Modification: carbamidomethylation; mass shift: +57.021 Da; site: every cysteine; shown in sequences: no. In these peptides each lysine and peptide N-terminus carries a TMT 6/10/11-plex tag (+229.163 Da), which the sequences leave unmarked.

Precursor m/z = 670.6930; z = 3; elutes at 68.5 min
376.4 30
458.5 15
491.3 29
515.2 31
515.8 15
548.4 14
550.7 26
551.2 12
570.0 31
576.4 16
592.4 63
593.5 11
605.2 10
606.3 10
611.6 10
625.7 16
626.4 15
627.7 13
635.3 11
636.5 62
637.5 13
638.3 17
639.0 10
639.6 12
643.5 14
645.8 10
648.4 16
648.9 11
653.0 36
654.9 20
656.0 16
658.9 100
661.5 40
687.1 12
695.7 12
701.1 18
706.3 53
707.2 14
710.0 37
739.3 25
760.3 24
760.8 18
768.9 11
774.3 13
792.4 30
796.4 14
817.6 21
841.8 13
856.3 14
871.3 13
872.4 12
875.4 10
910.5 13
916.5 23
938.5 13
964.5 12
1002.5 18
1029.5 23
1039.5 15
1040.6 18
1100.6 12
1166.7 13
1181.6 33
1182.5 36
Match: CCGVPLIANGFTDK (0.99)
PTMs: only the fixed ones; Molecular formula: C82[13C]8H146N20[15N]2O25S2; Calculated mass: 2009.0480 Da; Matched intensity: 35%; Backbone bonds with an ion: 8 of 13; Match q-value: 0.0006; Source protein: Anaerobic glycerol-3-phosphate dehydrogenase subunit C (glpC, P0A997); Residues: 201-214; Stretches of unproven order: C1-V4, P5-L6, T12-D13
Annotation: 376.4 -> y1; 491.3 -> y2 or y7(2+); 515.2 -> b7(2+); 592.4 -> y3; 593.5 -> y3 13C; 636.5 -> b10(2+); 653.0 -> y10(2+); 706.3 -> b4; 707.2 -> b4 13C; 710.0 -> b11(2+); 739.3 -> y4; 796.4 -> y5; 910.5 -> y6; 916.5 -> b6; 1029.5 -> b7; 1100.6 -> b8

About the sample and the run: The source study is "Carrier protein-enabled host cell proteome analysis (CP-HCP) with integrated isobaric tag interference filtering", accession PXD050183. The sample under study is from Escherichia coli. Enzyme used for proteolysis: trypsin. The fragmentation method was CID, and the measurements were made on Orbitrap Fusion. The fragment scans are low resolution (about ±0.5 m/z).